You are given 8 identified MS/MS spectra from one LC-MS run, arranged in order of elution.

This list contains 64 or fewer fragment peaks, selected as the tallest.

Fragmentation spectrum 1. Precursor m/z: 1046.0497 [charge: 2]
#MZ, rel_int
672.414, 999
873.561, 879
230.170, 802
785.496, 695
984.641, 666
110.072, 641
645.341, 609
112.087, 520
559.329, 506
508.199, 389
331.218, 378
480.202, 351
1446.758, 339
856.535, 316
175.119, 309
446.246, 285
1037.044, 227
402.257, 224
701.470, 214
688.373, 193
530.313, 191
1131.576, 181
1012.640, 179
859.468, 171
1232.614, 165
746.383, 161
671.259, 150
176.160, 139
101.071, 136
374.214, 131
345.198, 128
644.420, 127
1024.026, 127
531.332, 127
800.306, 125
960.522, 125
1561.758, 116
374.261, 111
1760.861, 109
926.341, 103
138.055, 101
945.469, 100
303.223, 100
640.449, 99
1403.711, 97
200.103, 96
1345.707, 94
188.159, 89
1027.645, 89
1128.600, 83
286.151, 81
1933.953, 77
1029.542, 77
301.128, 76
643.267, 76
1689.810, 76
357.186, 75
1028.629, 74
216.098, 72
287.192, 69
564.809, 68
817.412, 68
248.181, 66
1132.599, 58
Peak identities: y1 175.119 | y3 374.214 | y6 688.373 | y7 817.412 | y8 945.469 | y10 1131.576 | y11 1232.614 | y12 1345.707 | y13 1446.758 | y14 1561.758 | y15 1689.810 | y16 1760.861 | b1 331.218 | b2 402.257 | b3 530.313 | b4 645.341 | b5 746.383 | b6 859.468 | b7 960.522 | b11 1403.711 | y2-NH3 286.151 | y3-NH3 357.186 | b8-H2O 1029.542 | b9-H2O 1128.600 | a1 303.223 | a2 374.261 | prec-H2O++ 1037.044 | imm. Q 101.071 | imm. R-NH3 112.087 | cleaved tag 230.170
Shortlist:
  [+229.1629]-TAQDTLTSVQESQVAQR, probability 99%

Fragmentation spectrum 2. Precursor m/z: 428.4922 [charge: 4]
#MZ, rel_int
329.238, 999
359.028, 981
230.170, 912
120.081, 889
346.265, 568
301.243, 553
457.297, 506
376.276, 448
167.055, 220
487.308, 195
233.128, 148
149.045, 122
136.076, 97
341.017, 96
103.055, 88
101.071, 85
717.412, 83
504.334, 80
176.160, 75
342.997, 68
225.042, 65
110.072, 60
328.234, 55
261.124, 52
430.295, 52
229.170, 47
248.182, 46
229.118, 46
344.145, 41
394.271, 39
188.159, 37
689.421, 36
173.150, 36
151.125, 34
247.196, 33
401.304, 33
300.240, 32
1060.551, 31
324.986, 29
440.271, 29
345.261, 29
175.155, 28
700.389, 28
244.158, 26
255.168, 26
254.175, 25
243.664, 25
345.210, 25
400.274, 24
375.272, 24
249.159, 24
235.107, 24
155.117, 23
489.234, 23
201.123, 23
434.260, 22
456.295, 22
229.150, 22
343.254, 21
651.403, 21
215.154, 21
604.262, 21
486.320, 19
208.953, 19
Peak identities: y1 376.276 | y2 504.334 | y3 651.403 | b1 329.238 | b2 457.297 | b4 717.412 | b7 1060.551 | y2-NH3 487.308 | y2-NH3++ 244.158 | b2-NH3 440.271 | b4-NH3 700.389 | a1 301.243 | a4 689.421 | int(LD-CO) 201.123 | int(LD) 229.118 | int(PY-CO) 233.128 | int(PY) 261.124 | int(LDD) 344.145 | int(PYLD) 489.234 | int(PYLDD) 604.262 | imm. Q 101.071 | imm. F 120.081 | imm. Y 136.076 | cleaved tag 230.170
Shortlist:
  [+229.1629]-VQPYLDDFQK[+229.1629], probability 99%

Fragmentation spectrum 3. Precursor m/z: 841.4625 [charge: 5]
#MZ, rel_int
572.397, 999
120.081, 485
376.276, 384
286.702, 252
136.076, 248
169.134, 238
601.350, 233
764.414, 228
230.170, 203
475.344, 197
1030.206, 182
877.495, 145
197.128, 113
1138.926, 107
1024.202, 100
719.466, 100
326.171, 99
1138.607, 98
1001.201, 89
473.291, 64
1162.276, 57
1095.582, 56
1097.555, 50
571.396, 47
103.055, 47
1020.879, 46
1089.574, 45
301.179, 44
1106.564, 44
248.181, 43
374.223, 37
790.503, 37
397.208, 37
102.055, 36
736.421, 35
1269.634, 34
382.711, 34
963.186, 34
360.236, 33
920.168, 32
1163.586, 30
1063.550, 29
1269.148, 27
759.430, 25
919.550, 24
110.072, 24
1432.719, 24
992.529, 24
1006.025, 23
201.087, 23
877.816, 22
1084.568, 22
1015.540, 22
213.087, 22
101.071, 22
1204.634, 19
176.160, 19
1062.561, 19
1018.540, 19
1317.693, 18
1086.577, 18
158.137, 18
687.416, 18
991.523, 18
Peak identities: y1 376.276 | y2 475.344 | y3 572.397 | y3++ 286.702 | y4 719.466 | y4++ 360.236 | y5 790.503 | y6 919.550 | b2 374.223 | b3 473.291 | b4 601.350 | b5 764.414 | b6 877.495 | b8 1089.574 | b10 1317.693 | b11 1432.719 | b14+++ 759.430 | b19+++ 920.168 | b20+++ 963.186 | b21+++ 1001.201 | b22+++ 1030.206 | b23+++ 1062.561 | b24+++ 1095.582 | b26+++ 1162.276 | a5 736.421 | int(PV-CO) 169.134 | int(PV) 197.128 | int(EA) 201.087 | int(PD) 213.087 | int(LPD) 326.171 | int(PVEA) 397.208 | imm. Q 101.071 | imm. E 102.055 | imm. F 120.081 | imm. Y 136.076 | cleaved tag 230.170
Shortlist:
  [+229.1629]-GSVQYLPDLDDEK[+229.1629]K[+229.1629]PEGAQENSPVEAFPVK[+229.1629], probability 99%

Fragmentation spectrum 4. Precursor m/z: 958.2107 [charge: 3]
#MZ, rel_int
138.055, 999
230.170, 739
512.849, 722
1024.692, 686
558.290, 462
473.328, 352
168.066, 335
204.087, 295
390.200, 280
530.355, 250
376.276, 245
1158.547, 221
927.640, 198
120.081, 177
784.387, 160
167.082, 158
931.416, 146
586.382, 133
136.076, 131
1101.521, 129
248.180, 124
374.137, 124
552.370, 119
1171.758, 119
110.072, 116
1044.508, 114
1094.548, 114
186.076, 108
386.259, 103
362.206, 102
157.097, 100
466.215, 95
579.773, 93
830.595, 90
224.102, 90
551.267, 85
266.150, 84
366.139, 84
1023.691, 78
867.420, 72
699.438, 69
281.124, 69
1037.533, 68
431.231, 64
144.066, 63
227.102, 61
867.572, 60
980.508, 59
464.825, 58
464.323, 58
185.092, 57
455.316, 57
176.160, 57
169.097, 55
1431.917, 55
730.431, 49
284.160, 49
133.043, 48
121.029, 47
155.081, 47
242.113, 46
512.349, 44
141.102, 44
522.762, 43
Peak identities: y1 376.276 | y2 473.328 | y4 927.640 | y4++ 464.323 | y5 1024.692 | y5++ 512.849 | y6 1171.758 | y6++ 586.382 | y8 1431.917 | b1 390.200 | b3 558.290 | b5 784.387 | b6 931.416 | b7 1044.508 | b8 1101.521 | b9 1158.547 | y2-H2O 455.316 | b6-CH4SO 867.420 | b7-CH4SO 980.508 | b8-CH4SO 1037.533 | b9-CH4SO 1094.548 | a1 362.206 | int(PA-CO) 141.102 | int(GP) 155.081 | int(PS-CO) 157.097 | int(PS-H2O) 167.082 | int(PA) 169.097 | int(PS) 185.092 | int(GPS-H2O) 224.102 | int(PE) 227.102 | int(GPS) 242.113 | int(PAP) 266.150 | int(PSV) 284.160 | int(PEM[+15.9949]) 374.137 | int(PSVF) 431.231 | int(PPK[+229.1629]) 552.370 | int(FPPK[+229.1629]) 699.438 | imm. F 120.081 | imm. C(cam) 133.043 | cleaved tag 230.170 | y4++ isotope 464.825
Shortlist:
  [+229.1629]-C[+57.0215]PAPEM[+15.9949]LGGPSVFIFPPK[+229.1629]PK[+229.1629], probability 99%

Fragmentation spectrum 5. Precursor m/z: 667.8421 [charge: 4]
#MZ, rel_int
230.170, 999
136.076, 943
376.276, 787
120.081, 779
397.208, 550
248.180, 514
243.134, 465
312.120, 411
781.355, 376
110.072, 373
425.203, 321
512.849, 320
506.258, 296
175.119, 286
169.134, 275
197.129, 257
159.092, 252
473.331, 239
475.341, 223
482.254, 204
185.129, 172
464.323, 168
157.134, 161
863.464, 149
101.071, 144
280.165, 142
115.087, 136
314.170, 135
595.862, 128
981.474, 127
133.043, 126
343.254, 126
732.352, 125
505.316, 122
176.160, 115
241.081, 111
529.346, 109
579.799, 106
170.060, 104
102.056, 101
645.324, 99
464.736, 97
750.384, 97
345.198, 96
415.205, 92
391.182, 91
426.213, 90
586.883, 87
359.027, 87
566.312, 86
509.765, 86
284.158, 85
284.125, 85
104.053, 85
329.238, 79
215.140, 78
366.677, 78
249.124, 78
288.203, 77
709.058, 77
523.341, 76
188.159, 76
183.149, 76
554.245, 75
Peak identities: y1 175.119 | y3 426.213 | y6 781.355 | y6++ 391.182 | y8 981.474 | b1 345.198 | b2 482.254 | b3 645.324 | b4 732.352 | b4++ 366.677 | b5++ 415.205 | b6++ 464.736 | b7-H2O++ 506.258 | b8-H2O++ 579.799 | int(SPV) 284.158 | imm. E 102.056 | imm. M 104.053 | imm. H 110.072 | imm. F 120.081 | imm. Y 136.076 | cleaved tag 230.170
Shortlist:
  [+229.1629]-DHYSPVTFLAPVMSLPEEHNR, probability 99%

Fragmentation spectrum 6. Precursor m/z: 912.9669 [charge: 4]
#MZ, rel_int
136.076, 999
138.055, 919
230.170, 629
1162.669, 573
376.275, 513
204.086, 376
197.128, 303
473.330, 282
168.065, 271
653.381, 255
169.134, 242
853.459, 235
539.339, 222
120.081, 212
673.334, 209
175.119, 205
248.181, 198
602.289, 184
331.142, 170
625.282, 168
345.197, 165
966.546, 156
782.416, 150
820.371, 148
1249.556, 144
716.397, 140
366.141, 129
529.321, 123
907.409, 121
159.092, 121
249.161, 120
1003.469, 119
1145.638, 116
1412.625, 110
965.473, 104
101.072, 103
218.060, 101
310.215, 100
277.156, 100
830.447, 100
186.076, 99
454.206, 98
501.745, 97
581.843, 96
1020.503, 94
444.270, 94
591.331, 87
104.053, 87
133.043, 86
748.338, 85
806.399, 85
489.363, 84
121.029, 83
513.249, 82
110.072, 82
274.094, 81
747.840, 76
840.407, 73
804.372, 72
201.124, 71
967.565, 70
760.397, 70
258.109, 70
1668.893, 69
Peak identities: y1 376.275 | y2 539.339 | y3 653.381 | y4 782.416 | y5 853.459 | y6 966.546 | y8 1162.669 | y8++ 581.843 | b4 602.289 | b5 673.334 | b6 820.371 | b7 907.409 | b11 1249.556 | b12 1412.625 | y8-NH3 1145.638 | int(ADA) 258.109 | int(LVP) 310.215 | int(C[+57.0215]GL) 331.142 | imm. Q 101.072 | imm. M 104.053 | imm. C(cam) 133.043 | imm. Y 136.076 | cleaved tag 230.170
Shortlist:
  [+229.1629]-GEADAM[+15.9949]SLDGGYIYIAGQC[+57.0215]GLVPVLAENYK[+229.1629], probability 90%

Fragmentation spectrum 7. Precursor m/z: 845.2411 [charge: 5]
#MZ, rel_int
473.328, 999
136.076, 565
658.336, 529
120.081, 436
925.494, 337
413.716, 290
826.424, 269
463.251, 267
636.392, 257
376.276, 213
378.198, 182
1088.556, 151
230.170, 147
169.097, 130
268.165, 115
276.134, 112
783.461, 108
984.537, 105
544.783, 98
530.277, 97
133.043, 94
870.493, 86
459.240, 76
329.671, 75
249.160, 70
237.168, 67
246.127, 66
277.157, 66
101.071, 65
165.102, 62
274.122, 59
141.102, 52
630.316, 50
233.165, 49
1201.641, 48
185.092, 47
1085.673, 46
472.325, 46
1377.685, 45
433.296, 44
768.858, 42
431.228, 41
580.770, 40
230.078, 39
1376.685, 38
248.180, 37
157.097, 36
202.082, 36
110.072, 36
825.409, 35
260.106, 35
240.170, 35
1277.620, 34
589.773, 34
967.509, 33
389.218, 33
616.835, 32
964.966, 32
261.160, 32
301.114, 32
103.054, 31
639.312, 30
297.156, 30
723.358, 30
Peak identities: y1 376.276 | y2 473.328 | y2++ 237.168 | y3 636.392 | y4 783.461 | y5 870.493 | y6 984.537 | b2 459.240 | b3 530.277 | b4 658.336 | b6 826.424 | b7 925.494 | b8 1088.556 | b9 1201.641 | y6-NH3 967.509 | int(PA-CO) 141.102 | int(PS-CO) 157.097 | int(PA) 169.097 | int(PS) 185.092 | int(NS) 202.082 | int(LF-CO) 233.165 | int(C[+57.0215]L-CO) 246.127 | int(VC[+57.0215]) 260.106 | int(LF) 261.160 | int(PAV) 268.165 | int(C[+57.0215]L) 274.122 | int(FQ) 276.134 | int(AQP) 297.156 | int(LFQ) 389.218 | int(PAVY) 431.228 | imm. Q 101.071 | imm. H 110.072 | imm. F 120.081 | imm. C(cam) 133.043 | imm. Y 136.076 | cleaved tag 230.170
Shortlist:
  [+229.1629]-NDAQPAVYLFQPSPDQLHTGSASVVC[+57.0215]LLNSFYPK[+229.1629], probability 90%

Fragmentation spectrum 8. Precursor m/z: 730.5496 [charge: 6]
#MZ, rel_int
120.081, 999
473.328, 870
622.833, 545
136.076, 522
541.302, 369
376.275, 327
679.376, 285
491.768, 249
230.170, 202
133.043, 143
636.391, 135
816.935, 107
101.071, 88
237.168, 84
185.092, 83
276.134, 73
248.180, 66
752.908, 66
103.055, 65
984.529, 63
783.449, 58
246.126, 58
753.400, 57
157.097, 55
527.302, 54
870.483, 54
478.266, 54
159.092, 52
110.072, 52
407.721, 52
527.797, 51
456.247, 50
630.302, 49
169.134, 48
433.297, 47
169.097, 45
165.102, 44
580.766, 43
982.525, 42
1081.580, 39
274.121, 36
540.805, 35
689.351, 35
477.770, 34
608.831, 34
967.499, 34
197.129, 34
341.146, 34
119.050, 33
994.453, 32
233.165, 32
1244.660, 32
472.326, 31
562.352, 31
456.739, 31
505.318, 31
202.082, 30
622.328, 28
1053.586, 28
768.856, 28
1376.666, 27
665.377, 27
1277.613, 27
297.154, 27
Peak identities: y1 376.275 | y2 473.328 | y2++ 237.168 | y3 636.391 | y4 783.449 | y5 870.483 | y6 984.529 | b5++ 407.721 | b6++ 456.247 | b7 982.525 | b7++ 491.768 | b8 1081.580 | b8++ 541.302 | b9 1244.660 | b9++ 622.833 | b10++ 679.376 | b11++ 752.908 | b12++ 816.935 | y6-NH3 967.499 | y7-NH3++ 540.805 | a2 472.326 | int(PS-CO) 157.097 | int(PA) 169.097 | int(PS) 185.092 | int(NS) 202.082 | int(C[+57.0215]L-CO) 246.126 | int(C[+57.0215]L) 274.121 | int(FQ) 276.134 | int(AQP) 297.154 | int(PDQ) 341.146 | imm. Q 101.071 | imm. H 110.072 | imm. F 120.081 | imm. C(cam) 133.043 | imm. Y 136.076 | cleaved tag 230.170
Shortlist:
  [+229.1629]-RNDAQPAVYLFQPSPDQLHTGSASVVC[+57.0215]LLNSFYPK[+229.1629], probability 90%

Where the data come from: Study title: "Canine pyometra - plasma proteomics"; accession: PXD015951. The sample is from Canis lupus familiaris. Sample details: material: blood plasma. Digestion protease: trypsin. MS/MS acquired on Q Exactive Plus.